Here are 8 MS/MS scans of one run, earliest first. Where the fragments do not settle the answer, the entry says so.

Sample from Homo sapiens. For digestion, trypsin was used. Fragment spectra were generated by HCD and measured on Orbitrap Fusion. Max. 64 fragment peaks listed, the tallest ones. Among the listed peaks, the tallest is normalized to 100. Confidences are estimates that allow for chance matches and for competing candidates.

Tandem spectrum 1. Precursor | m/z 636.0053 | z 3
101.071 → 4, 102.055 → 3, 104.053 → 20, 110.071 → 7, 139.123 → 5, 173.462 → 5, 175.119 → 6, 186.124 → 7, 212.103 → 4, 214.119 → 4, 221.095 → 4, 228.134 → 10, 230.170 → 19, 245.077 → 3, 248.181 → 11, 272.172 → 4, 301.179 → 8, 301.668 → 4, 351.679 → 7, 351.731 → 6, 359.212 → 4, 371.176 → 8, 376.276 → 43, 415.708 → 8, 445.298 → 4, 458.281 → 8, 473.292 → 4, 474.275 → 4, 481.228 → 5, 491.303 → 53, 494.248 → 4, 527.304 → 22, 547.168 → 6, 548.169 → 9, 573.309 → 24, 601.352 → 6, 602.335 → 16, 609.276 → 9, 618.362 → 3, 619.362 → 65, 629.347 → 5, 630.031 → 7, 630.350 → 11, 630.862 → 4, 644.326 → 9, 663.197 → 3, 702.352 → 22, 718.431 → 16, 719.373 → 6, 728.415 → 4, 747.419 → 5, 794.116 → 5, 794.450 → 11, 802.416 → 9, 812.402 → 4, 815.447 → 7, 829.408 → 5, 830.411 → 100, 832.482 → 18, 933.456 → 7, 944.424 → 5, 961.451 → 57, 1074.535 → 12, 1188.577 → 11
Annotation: y1+ (376.276); y2+ (491.303); y3+ (619.362); y4+ (718.431); b1+ (359.212); b2+ (458.281); b3+ (573.309); b4+ (702.352); b5+ (830.411); b6+ (961.451); b7+ (1074.535); b8+ (1188.577); y2-H2O+ (473.292); y2-NH3+ (474.275); y3-H2O+ (601.352); y3-NH3+ (602.335); y3-NH3++ (301.668); y5-NH3+ (815.447); b5-H2O+ (812.402); b6-NH3+ (944.424); a5+ (802.416); a6+ (933.456); internal-NV-CO (186.124); internal-NV (214.119); internal-LN (228.134); internal-DE (245.077); Imm-Q (101.071); Imm-E (102.055); Imm-M (104.053); intact tag (230.170)
Sequence: [+229.1629]-EVDEQMLNVQN[+0.9840]K[+229.1629] (prob. 0.99)
Theoretical neutral mass: 1904.9919 Da | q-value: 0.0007

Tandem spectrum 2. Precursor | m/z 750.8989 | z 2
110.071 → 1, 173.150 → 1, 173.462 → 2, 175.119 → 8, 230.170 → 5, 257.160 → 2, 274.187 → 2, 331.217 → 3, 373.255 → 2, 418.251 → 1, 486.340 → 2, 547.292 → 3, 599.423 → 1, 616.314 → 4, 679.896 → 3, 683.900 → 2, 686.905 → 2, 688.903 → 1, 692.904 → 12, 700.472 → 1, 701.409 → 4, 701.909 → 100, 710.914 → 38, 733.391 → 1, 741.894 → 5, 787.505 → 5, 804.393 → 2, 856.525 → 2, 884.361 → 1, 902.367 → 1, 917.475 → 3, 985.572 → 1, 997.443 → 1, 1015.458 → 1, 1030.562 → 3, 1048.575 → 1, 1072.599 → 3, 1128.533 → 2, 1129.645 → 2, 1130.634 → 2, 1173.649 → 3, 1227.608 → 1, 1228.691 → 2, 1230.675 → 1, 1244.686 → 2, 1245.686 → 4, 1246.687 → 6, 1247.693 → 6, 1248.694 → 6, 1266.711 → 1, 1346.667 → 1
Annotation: y1+ (175.119); y2+ (274.187); y3+ (373.255); y4+ (486.340); y5+ (599.423); y6+ (700.472); y7+ (787.505); b1+ (331.217); b2+ (418.251); b3+ (547.292); b6+ (902.367); b7+ (1015.458); b8+ (1128.533); b9+ (1227.608); y2-NH3+ (257.160); y8-H3PO4+ (856.525); y9-H3PO4+ (985.572); y10-H3PO4+ (1072.599); b4-H3PO4+ (616.314); b6-H3PO4+ (804.393); b6-H2O+ (884.361); b7-H3PO4+ (917.475); b7-H2O+ (997.443); b8-H3PO4+ (1030.562); b10-H3PO4+ (1228.691); p-H3PO4++ (701.909); p-H2O++ (741.894); intact tag (230.170)
Sequence: [+229.1629]-TSES[+79.9663]STILVVR (prob. 0.99)
Theoretical neutral mass: 1499.7799 Da | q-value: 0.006

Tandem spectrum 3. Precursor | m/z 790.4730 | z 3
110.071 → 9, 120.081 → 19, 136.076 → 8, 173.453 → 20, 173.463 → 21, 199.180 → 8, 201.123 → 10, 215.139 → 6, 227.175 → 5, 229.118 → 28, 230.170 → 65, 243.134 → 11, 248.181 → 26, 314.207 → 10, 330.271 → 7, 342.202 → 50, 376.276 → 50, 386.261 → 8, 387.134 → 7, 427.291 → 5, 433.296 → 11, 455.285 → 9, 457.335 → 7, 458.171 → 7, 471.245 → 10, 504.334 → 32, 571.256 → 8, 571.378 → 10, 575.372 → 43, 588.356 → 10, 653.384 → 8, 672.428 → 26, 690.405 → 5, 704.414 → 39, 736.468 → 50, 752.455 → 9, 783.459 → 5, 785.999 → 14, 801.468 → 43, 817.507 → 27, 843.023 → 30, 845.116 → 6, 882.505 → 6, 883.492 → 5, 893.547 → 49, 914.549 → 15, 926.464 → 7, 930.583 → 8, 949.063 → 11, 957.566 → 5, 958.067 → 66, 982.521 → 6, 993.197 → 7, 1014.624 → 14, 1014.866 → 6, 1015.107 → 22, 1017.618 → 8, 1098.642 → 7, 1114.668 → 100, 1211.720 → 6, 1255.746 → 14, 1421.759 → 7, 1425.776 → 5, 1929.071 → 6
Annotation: y1+ (376.276); y2+ (504.334); y3+ (575.372); y4+ (704.414); y6+ (930.583); y7+ (1017.618); y8+ (1114.668); y9++ (736.468); y10++ (785.999); y11++ (843.023); y12++ (893.547); y13++ (958.067); b2+ (229.118); b3+ (342.202); b4+ (455.285); b9+ (1255.746); y13-H2O++ (949.063); a2+ (201.123); a3+ (314.207); a4+ (427.291); internal-II-CO (199.180); internal-IE-CO (215.139); internal-II (227.175); internal-IE (243.134); internal-VK[+229.1629] (457.335); internal-DIIE (471.245); internal-NVK[+229.1629] (571.378); internal-TNVK[+229.1629] (672.428); intact tag (230.170)
Sequence: LDIIETNVK[+229.1629]PSILEAQK[+229.1629] (prob. 0.99)
Theoretical neutral mass: 2368.3983 Da | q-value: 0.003 | Species: Homo sapiens

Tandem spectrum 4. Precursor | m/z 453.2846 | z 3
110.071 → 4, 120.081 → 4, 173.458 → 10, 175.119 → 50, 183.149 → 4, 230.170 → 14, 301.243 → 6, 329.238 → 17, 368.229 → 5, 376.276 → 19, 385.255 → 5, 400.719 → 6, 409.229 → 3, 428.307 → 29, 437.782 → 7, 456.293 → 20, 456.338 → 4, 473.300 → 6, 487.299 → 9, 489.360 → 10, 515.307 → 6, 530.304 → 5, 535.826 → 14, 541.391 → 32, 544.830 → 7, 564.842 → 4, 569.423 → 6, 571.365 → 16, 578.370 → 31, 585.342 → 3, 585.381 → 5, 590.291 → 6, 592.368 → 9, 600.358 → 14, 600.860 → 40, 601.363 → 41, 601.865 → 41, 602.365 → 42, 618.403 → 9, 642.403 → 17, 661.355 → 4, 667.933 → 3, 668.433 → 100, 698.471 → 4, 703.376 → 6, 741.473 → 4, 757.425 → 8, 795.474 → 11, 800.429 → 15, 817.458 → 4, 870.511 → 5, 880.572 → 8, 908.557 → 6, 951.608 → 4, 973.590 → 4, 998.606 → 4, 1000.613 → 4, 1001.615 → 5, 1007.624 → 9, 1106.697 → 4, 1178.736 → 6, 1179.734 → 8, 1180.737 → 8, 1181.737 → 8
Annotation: y1+ (175.119); y3+ (385.255); y4+ (456.293); y7+ (817.458); y7++ (409.229); y9++ (515.307); b1+ (329.238); b2+ (428.307); b3+ (541.391); b7+ (973.590); y3-NH3+ (368.229); y5-NH3+ (590.291); y6-NH3+ (703.376); y7-NH3+ (800.429); y7-NH3++ (400.719); a1+ (301.243); intact tag (230.170)
Sequence: [+229.1629]-VVLPIEAPIR, carrying a sodium ion in place of a proton (+21.982 Da) at an undetermined site (prob. 0.90)
Species: Homo sapiens

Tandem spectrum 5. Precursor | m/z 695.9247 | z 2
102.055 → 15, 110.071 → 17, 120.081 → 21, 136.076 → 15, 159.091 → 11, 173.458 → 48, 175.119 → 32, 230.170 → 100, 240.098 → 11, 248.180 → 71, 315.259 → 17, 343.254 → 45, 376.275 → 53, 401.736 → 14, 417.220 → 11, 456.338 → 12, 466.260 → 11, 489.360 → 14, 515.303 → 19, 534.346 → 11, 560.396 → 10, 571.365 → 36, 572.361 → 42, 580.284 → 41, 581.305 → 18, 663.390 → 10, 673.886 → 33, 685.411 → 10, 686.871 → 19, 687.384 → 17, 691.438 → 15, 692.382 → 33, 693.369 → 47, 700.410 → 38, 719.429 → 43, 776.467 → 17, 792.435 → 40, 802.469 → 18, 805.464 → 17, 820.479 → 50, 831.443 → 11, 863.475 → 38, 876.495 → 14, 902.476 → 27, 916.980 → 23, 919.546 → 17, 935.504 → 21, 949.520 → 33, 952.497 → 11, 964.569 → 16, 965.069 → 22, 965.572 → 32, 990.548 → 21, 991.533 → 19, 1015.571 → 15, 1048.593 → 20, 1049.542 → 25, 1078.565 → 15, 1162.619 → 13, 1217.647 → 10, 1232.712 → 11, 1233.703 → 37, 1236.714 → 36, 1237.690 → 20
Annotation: y1+ (376.275); y2+ (489.360); y3+ (560.396); y4+ (691.438); y5+ (820.479); y6+ (935.504); y7+ (1048.593); b1+ (343.254); b2+ (456.338); b3+ (571.365); b4+ (700.410); b5+ (831.443); b6+ (902.476); b7+ (1015.571); y5-H2O+ (802.469); y5-H2O++ (401.736); a1+ (315.259); Imm-E (102.055); intact tag (230.170)
Sequence: [+229.1629]-LLN[+0.9840]EMAIK[+229.1629] (prob. 0.99)
Theoretical neutral mass: 1389.8307 Da | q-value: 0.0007 | Species: Homo sapiens

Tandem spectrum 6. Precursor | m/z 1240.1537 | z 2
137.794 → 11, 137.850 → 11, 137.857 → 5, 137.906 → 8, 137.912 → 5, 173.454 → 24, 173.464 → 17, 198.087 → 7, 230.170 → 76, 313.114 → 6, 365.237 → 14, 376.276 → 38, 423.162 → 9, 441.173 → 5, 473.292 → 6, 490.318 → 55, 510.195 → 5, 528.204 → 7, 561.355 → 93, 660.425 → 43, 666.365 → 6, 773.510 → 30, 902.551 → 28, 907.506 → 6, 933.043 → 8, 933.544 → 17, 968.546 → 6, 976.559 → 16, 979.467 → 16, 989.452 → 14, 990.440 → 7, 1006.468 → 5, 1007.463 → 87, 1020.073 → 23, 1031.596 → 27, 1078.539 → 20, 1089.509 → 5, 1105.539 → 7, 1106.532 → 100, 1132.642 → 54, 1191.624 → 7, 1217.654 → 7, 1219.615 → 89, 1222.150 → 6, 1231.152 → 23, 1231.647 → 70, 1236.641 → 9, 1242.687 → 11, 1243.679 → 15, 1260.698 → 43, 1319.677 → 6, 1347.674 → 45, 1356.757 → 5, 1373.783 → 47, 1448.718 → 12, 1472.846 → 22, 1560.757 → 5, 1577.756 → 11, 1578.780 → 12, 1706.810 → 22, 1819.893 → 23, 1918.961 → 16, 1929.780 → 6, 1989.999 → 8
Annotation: y1+ (376.276); y2+ (490.318); y3+ (561.355); y4+ (660.425); y5+ (773.510); y6+ (902.551); y7+ (1031.596); y8+ (1132.642); y9+ (1260.698); y10+ (1373.783); y11+ (1472.846); b8+ (1007.463); b9+ (1106.532); b10+ (1219.615); b11+ (1347.674); b12+ (1448.718); b13+ (1577.756); b14+ (1706.810); b15+ (1819.893); b16+ (1918.961); b17+ (1989.999); y2-NH3+ (473.292); y9-H2O+ (1242.687); y9-NH3+ (1243.679); y10-NH3+ (1356.757); b8-H2O+ (989.452); b8-NH3+ (990.440); b9-NH3+ (1089.509); a8+ (979.467); a9+ (1078.539); a10+ (1191.624); a11+ (1319.677); p-H2O++ (1231.152); p-NH3++ (1231.647); intact tag (230.170)
Sequence: [+229.1629]-Q[-17.0265]GGSQSSYVLQTEELVANK[+229.1629] (prob. 0.35); [+229.1629]-QGGSQ[-17.0265]SSYVLQTEELVANK[+229.1629] (prob. 0.35)
Same sequence; the site is what is uncertain.

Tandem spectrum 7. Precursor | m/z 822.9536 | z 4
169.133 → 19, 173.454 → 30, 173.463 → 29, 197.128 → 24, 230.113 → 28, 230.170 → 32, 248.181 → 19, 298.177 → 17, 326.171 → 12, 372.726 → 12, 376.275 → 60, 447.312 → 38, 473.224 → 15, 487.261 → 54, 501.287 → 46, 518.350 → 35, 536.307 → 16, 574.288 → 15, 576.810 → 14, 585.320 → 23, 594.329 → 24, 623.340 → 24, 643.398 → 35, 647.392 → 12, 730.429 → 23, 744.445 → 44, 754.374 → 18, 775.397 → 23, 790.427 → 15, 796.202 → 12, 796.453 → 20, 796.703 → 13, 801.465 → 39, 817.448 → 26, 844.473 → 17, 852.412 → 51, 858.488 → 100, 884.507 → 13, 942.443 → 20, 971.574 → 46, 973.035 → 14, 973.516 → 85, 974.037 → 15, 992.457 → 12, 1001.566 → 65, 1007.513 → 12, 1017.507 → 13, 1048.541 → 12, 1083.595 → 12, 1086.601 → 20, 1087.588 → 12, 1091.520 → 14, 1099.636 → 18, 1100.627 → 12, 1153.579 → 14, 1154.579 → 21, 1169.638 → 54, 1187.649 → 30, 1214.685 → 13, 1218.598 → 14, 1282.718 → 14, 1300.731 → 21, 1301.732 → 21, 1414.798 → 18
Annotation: y1+ (376.275); y2+ (447.312); y3+ (518.350); y4+ (647.392); y5+ (744.445); y5++ (372.726); y6+ (801.465); y7+ (858.488); y8+ (971.574); y12+ (1414.798); b4+ (643.398); b5+ (730.429); b6+ (844.473); b7+ (973.516); b8+ (1086.601); b9+ (1187.649); b10+ (1300.731); y9-NH3+ (1083.595); b9-H2O+ (1169.638); b10-H2O+ (1282.718); internal-PV-CO (169.133); internal-PV (197.128); internal-TQ (230.113); internal-PVT (298.177); internal-PVTFE (574.288); intact tag (230.170); b10+ M+1 (1301.732)
Sequence: [+229.1629]-LATQSNEITIPVTFESRAQ[+0.9840]LGGPEAAK[+229.1629] via the M+1 peak (prob. 0.80); [+229.1629]-LATQSNEITIPVTFESRAQLGGPEAAK[+229.1629] via the M+2 peak (prob. 0.10)
Either deamidation, or the instrument picked a heavier isotope.
Species: Homo sapiens

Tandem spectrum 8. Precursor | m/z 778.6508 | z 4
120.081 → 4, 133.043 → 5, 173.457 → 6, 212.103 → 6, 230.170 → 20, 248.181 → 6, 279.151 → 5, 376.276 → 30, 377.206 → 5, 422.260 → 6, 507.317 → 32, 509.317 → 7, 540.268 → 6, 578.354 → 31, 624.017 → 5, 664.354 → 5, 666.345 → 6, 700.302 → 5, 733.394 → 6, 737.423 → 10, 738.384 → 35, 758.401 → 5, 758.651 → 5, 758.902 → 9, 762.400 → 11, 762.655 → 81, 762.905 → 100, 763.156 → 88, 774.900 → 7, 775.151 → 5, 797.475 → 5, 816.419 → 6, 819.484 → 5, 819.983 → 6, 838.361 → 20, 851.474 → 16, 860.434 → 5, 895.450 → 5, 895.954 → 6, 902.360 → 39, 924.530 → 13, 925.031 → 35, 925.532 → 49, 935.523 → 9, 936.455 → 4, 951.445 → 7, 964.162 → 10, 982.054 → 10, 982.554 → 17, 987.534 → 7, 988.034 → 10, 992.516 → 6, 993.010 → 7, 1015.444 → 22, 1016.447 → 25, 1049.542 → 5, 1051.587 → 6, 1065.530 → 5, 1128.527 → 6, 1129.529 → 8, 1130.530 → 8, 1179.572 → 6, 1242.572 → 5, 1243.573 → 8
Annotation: y1+ (376.276); y2+ (507.317); y3+ (578.354); y4+ (738.384); y5+ (851.474); y7+ (1051.587); y12++ (935.523); y12+++ (624.017); y15+++ (737.423); b1+ (377.206); b2+ (540.268); b3+ (700.302); b5+ (902.360); b6+ (1015.444); b7+ (1128.527); b8+ (1242.572); b5-CH4SO+ (838.361); b6-CH4SO+ (951.445); p-CH4SO++++ (762.655); Imm-C(cam) (133.043); intact tag (230.170); p-CH4SO++++ M+1 (762.905); p-CH4SO++++ M+2 (763.156); b6+ M+1 (1016.447); b7+ M+1 (1129.529); b7+ M+2 (1130.530)
Sequence: [+229.1629]-M[+15.9949]YC[+57.0215]SDLLNPNLK[+229.1629]DTVIC[+57.0215]AMK[+229.1629] and a sodium ion in place of a proton (+21.982 Da), position not fixed by the fragments (prob. 0.90)
Species: Homo sapiens